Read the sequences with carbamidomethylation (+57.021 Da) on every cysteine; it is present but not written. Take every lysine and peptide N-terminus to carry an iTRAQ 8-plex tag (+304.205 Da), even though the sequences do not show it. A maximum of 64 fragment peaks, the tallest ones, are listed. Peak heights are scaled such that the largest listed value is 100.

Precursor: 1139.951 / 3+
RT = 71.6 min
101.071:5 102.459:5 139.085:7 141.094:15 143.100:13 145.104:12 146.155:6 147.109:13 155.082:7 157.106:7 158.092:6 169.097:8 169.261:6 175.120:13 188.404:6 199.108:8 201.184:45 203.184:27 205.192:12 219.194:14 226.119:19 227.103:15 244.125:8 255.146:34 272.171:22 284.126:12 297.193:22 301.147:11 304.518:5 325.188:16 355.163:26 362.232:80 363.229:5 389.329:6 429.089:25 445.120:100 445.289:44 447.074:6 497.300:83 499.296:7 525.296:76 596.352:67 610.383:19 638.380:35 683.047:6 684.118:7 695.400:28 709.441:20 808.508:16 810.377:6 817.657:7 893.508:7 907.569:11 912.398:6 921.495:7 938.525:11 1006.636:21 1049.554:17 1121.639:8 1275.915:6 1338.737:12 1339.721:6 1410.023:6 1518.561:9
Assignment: GYLGPEQLPDCLKGCDVVVIPAGVPR
Estimated confidence: confident, 99%
Calculated monoisotopic mass: 3416.8410 Da; Intensity explained: 58%; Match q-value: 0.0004; Observed mass: 3416.831 Da; Residues whose order the peaks leave open: P5-E6, L8-D16, A22-V24
Matched peaks:
101.071:5(imm(Q)) 102.459:5(unassigned) 139.085:7(unassigned) 141.094:15(unassigned) 143.100:13(unassigned) 145.104:12(unassigned) 146.155:6(unassigned) 147.109:13(unassigned) 155.082:7(internal GP) 157.106:7(y1-H2O+) 158.092:6(y1-NH3+) 169.097:8(internal PA) 169.261:6(unassigned) 175.120:13(y1+) 188.404:6(unassigned) 199.108:8(internal PE-CO) 201.184:45(unassigned) 203.184:27(unassigned) 205.192:12(unassigned) 219.194:14(unassigned) 226.119:19(internal PAG) 227.103:15(internal PE) 244.125:8(unassigned) 255.146:34(y2-NH3+) 272.171:22(y2+) 284.126:12(internal GPE) 297.193:22(unassigned) 301.147:11(unassigned) 304.518:5(unassigned) 325.188:16(internal PAGV) 355.163:26(internal PEQ) 362.232:80(b1+) 363.229:5(b1+ iso1) 389.329:6(unassigned) 429.089:25(unassigned) 445.120:100(unassigned) 445.289:44(unassigned) 447.074:6(unassigned) 497.300:83(a2+) 499.296:7(y5+) 525.296:76(b2+) 596.352:67(y6+) 610.383:19(a3+) 638.380:35(b3+) 683.047:6(unassigned) 684.118:7(unassigned) 695.400:28(b4+) 709.441:20(y7+) 808.508:16(y8+) 810.377:6(unassigned) 817.657:7(unassigned) 893.508:7(a6+) 907.569:11(y9+) 912.398:6(unassigned) 921.495:7(b6+) 938.525:11(unassigned) 1006.636:21(y10+) 1049.554:17(b7+) 1121.639:8(unassigned) 1275.915:6(unassigned) 1338.737:12(unassigned) 1339.721:6(unassigned) 1410.023:6(unassigned) 1518.561:9(unassigned)

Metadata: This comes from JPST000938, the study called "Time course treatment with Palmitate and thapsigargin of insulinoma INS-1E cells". Taxon: Rattus rattus. Experimental condition: material: INS-1E insulinoma cells; strain: INS-1E. Digestion: trypsin. Recorded with HCD fragmentation (instrument: LTQ Orbitrap Velos).